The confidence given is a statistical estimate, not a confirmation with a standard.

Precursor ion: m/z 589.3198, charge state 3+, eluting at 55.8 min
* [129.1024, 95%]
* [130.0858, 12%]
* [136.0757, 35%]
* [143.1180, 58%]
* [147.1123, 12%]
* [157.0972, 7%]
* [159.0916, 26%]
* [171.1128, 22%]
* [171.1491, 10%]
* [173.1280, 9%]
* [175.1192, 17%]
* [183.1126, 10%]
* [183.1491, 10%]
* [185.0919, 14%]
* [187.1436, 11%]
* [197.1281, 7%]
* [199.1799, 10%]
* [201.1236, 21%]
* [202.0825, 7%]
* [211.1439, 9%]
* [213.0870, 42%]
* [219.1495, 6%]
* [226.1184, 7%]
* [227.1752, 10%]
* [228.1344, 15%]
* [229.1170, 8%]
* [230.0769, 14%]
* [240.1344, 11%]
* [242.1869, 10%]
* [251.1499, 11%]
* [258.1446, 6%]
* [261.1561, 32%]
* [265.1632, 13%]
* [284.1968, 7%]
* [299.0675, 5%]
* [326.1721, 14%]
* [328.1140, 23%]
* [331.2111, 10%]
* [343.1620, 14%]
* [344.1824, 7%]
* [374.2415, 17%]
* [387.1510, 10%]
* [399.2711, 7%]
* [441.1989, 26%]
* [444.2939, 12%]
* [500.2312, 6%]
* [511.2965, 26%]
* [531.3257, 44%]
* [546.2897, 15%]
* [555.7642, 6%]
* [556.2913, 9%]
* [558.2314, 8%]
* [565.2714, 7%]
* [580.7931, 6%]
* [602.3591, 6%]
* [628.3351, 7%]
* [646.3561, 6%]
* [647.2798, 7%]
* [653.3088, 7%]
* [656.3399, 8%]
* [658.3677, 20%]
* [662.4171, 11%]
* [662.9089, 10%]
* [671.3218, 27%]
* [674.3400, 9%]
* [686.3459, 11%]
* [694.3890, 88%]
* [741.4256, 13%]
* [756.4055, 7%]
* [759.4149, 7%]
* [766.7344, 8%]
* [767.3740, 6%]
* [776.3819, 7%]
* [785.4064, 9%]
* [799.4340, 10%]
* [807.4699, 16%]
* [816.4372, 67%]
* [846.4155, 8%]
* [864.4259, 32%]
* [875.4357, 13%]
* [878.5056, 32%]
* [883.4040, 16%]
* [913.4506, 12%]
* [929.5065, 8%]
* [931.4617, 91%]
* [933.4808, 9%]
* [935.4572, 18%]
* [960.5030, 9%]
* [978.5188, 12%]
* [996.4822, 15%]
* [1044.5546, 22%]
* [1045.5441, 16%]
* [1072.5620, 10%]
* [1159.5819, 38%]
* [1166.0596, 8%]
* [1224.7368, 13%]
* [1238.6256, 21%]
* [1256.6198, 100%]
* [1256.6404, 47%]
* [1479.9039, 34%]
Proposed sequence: LKPSSDIM[Oxidation]ALYSIGVR - 0.99
PTMs: oxidation on M8
Error: -3.9 ppm
Explained intensity: 16%
Cleavages seen: 10 of 15
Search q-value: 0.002
Order not shown by the fragments: L1-K2, P3-D6, G14-V15
Fragment assignments:
136.0757 → immonium Y
175.1192 → y1
242.1869 → b2
331.2111 → y3
444.2939 → y4
531.3257 → y5
628.3351 → b6
694.3890 → y6
741.4256 → b7
807.4699 → y7
878.5056 → y8
1072.5620 → b10
Likely interfering peptide: GLINDPDIDGTFHINK (3+, m/z 590.30): y1 147.1123, b2 171.1128, y2 261.1561, b3 284.1968, y3 374.2415, y4 511.2965, y5 658.3677, y6 759.4149, y7 816.4372, y8 931.4617, y9 1044.5546, y10 1159.5819

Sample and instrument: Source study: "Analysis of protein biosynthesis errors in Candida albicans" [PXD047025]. The biological source of the sample is Candida albicans. The sample: strain: T0; genotype: wild type; material: cells; medium: YPD; time: exponential phase (OD 1.0-1.5). Proteolysis was carried out with trypsin. The data come from Q Exactive.